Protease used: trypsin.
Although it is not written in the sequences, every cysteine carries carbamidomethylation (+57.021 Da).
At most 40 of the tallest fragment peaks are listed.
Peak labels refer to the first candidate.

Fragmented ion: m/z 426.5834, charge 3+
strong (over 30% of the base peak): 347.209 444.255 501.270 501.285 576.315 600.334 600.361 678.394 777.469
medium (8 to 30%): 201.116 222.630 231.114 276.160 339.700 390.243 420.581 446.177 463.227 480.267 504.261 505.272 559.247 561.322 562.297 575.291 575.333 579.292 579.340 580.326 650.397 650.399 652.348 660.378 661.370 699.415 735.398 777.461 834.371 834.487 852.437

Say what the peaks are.
y3 +TAR = 347.209; y4 +P = 444.255; y4++ = 222.630; y5 +G = 501.285; y7 +VV = 699.415; y11++ = 575.333; b6 = 678.394; b6++ = 339.700; b7 +V = 777.461; b8 +G = 834.487; b4-NH3 = 463.227; b5-H2O = 561.322; b5-NH3 = 562.297; b6-H2O = 660.378; b6-NH3 = 661.370; a6 = 650.399; parent-H2O+++ = 420.581

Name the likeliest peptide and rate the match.
- QTHLVVVGPTAR | near certain

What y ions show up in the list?
y3, y4, y5, y7 and y11.

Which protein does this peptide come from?
Uncharacterized protein (D915_004411, A0A4E0RTF4), residues 201 to 212.

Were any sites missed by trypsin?
The peptide contains none.

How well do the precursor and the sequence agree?
Expected m/z 426.5823; deviation +2.5 ppm.